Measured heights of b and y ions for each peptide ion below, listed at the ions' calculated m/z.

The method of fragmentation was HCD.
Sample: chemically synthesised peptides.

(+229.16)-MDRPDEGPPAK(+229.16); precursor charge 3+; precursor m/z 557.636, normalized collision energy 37
272.686/8 y3 2+,316.673/15 b3 2+,321.213/23 y4 2+,349.724/1 y5 2+,361.211/4 b1,376.276/16 y1
422.713/100 b5 2+,447.313/12 y2,476.238/17 b2,487.234/25 b6 2+,515.745/17 b7 2+,520.285/1 y8 2+
544.366/58 y3,564.271/15 b8 2+,598.335/15 y9 2+,612.798/4 b9 2+,632.339/5 b3,641.418/28 y4
648.316/5 b10 2+,655.849/4 y10 2+,698.440/30 y5,827.482/20 y6,844.418/9 b5,942.509/1 y7
973.461/3 b6,1030.483/5 b7,1039.562/8 y8

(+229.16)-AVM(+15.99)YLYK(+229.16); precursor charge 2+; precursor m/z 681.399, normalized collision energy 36
301.207/100 b1,376.276/56 y1,400.276/79 b2,539.339/66 y2,547.311/16 b3,652.423/46 y3
710.374/12 b4,815.486/50 y4,823.459/13 b5,962.522/7 y5,986.522/8 b6,1061.590/6 y6

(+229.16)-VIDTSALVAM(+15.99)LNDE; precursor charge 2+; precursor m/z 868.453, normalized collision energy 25
148.060/1 y1,263.087/8 y2,329.239/2 b1,377.130/18 y3,442.323/4 b2,490.214/30 y4
557.350/7 b3,637.250/22 y5,658.397/5 b4,708.287/32 y6,745.429/8 b5,807.355/8 y7
816.466/31 b6,920.439/4 y8,929.551/61 b7,991.477/1 y9,1028.619/100 b8,1099.656/44 b9
1246.691/21 b10,1359.776/8 b11

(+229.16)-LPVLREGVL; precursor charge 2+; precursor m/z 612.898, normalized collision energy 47
132.102/8 y1,231.170/29 y2,343.254/100 b1,404.784/7 b5 2+,440.307/11 b2,497.816/2 b7 2+
539.375/45 b3,573.336/9 y5,652.460/10 b4,686.420/6 y6,785.488/4 y7,882.541/40 y8

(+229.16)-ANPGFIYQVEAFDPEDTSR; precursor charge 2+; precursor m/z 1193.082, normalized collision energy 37
175.119/6 y1,262.151/2 y2,301.207/15 b1,363.199/23 y3,415.250/28 b2,478.226/7 y4
512.303/1 b3,569.324/7 b4,704.321/100 y6,716.393/17 b5,819.348/1 y7,829.477/9 b6
992.540/4 b7,1037.453/3 y9,1120.599/5 b8,1166.496/2 y10,1219.667/2 b9,1265.564/1 y11
1348.710/1 b10,1556.686/1 y13,1681.842/1 b13

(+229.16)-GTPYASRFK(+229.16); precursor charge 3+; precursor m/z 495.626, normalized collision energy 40
287.192/15 b1,340.226/4 y3 2+,376.276/60 y1,383.742/4 y4 2+,388.239/100 b2,419.261/3 y5 2+
481.766/14 b7 2+,485.292/2 b3,500.793/2 y6 2+,523.344/59 y2,549.319/37 y7 2+,555.301/3 b8 2+
599.843/6 y8 2+,648.355/49 b4,719.393/16 b5,766.477/2 y4,806.425/9 b6,837.514/3 y5
1000.578/4 y6,1097.630/9 y7,1109.594/2 b8

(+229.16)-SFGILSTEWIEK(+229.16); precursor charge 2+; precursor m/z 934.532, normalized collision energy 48
317.202/56 b1,376.276/30 y1,464.271/32 b2,505.318/18 y2,521.292/100 b3,618.402/8 y3
634.376/47 b4,747.460/18 b5,804.482/5 y4,834.492/11 b6,933.524/1 y5,935.540/4 b7
1064.583/7 b8

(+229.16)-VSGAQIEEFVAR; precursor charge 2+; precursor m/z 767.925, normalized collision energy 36
175.119/100 y1,246.156/11 y2,329.239/63 b1,345.224/9 y3,416.271/29 b2,473.292/18 b3
492.293/42 y4,544.329/23 b4,621.336/36 y5,672.388/60 b5,750.378/8 y6,785.472/34 b6
863.462/8 y7,914.514/34 b7,1043.557/41 b8,1062.558/7 y9,1119.579/22 y10,1190.625/19 b9
1206.611/47 y11,1289.694/8 b10

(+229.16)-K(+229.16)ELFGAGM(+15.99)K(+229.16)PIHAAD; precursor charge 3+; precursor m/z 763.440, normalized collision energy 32
205.082/6 y2,294.218/10 b1 2+,358.739/74 b2 2+,413.178/100 y4,415.281/71 b3 2+,488.815/61 b4 2+
490.790/10 y7 2+,517.326/52 b5 2+,552.845/45 b6 2+,581.355/35 b7 2+,587.428/19 b1,592.818/10 y9 2+
623.315/55 y6,654.873/10 b8 2+,716.471/19 b2,829.555/10 b3,833.502/58 b9 2+,882.028/13 b10 2+
938.570/35 b11 2+,976.623/16 b4,980.573/10 y7,1104.682/13 b6

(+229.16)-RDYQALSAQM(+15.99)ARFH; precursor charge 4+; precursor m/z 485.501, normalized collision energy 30
156.077/38 y1,265.645/3 y4 2+,303.145/7 y2,339.163/10 y5 2+,403.192/7 y6 2+,432.232/48 b5 2+
459.246/14 y3,488.774/34 b6 2+,530.283/41 y4,532.290/79 b7 2+,546.286/41 b12 3+,567.809/100 b8 2+
595.309/24 b13 3+,631.838/48 b9 2+,677.319/24 y5,805.377/3 y6

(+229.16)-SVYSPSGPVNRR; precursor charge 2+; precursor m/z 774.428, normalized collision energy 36
175.119/100 y1,317.202/37 b1,331.220/6 y2,416.271/37 b2,441.749/3 y8 2+,485.265/3 y9 2+
566.797/3 y10 2+,579.334/42 b3,616.331/3 y11 2+,666.366/51 b4,687.372/24 b11 2+,698.406/4 y6
850.451/14 b6,882.490/18 y8,907.472/25 b7,969.522/11 y9,1004.525/3 b8,1103.593/14 b9
1132.586/11 y10,1217.636/21 b10,1231.654/6 y11,1373.737/66 b11

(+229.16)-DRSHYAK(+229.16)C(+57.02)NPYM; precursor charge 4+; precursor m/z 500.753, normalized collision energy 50
150.058/29 y1,242.468/6 b4 3+,251.153/20 b2 2+,294.669/10 b3 2+,296.822/3 b5 3+,313.122/7 y2
320.501/2 b6 3+,345.197/26 b1,363.198/100 b4 2+,439.587/22 b7 3+,444.730/29 b5 2+,480.248/15 b6 2+
492.931/5 b8 3+,501.298/5 b2,530.945/18 b9 3+,588.330/5 b3,725.389/5 b4,888.453/1 b5
959.490/4 b6

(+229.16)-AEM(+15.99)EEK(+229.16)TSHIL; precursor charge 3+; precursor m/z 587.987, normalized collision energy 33
132.102/3 y1,245.186/19 y2,301.207/3 b1,382.245/11 y3,430.250/6 b2,469.277/3 y4
528.816/5 y7 2+,570.325/5 y5,577.285/3 b3,596.818/23 b6 2+,647.342/36 b7 2+,690.858/100 b8 2+
706.328/8 b4,759.387/91 b9 2+

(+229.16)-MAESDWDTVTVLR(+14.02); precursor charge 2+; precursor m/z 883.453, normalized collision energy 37
189.135/100 y1,302.219/5 y2,361.211/37 b1,401.287/4 y3,432.248/19 b2,502.335/4 y4
561.290/21 b3,601.403/3 y5,648.322/8 b4,702.451/32 y6,763.349/39 b5,817.478/4 y7
949.429/6 b6,1003.557/18 y8,1064.456/19 b7,1118.584/2 y9,1165.503/8 b8,1205.616/6 y10
1264.572/3 b9,1334.659/3 y11,1365.619/2 b10,1405.696/7 y12